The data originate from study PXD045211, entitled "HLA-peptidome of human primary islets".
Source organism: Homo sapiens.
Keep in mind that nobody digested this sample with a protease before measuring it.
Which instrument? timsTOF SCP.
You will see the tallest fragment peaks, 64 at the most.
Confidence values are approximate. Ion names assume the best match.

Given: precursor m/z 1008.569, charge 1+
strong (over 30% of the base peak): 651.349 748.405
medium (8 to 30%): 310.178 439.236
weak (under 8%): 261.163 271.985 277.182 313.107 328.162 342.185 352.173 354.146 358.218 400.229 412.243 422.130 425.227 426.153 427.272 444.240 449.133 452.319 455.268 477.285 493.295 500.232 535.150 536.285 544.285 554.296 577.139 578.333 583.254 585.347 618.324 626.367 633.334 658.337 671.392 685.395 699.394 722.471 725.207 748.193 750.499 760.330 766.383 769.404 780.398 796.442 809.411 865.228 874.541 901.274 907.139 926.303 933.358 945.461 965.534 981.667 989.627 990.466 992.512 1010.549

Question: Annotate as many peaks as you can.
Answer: 310.178 -> y3 +PPP | 554.296 -> y5 +PF | 651.349 -> y6 +P | 748.405 -> y7 +P | 261.163 -> b2 +FL | 358.218 -> b3 +P | 455.268 -> b4 +P | 699.394 -> b6 +PF | 796.442 -> b7 +P | 439.236 -> y4-H2O | 427.272 -> a4 | 671.392 -> a6 | 342.185 -> int. PPF | 536.285 -> int. PPPFP | 633.334 -> int. PPPFPP

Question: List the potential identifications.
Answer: FLPPPFPPP
P(correct): 98%
Lower-ranked matches: none found

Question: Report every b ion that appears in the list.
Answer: b2, b3, b4, b6 and b7.

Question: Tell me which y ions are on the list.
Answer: y3, y5, y6 and y7.

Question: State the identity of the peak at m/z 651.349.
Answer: The identity of the m/z 651.349 peak is y6: the last 6 residues (PPFPPP), charge 1+.

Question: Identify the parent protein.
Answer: RNA-binding protein EWS (EWSR1, Q01844), residues 551 to 559.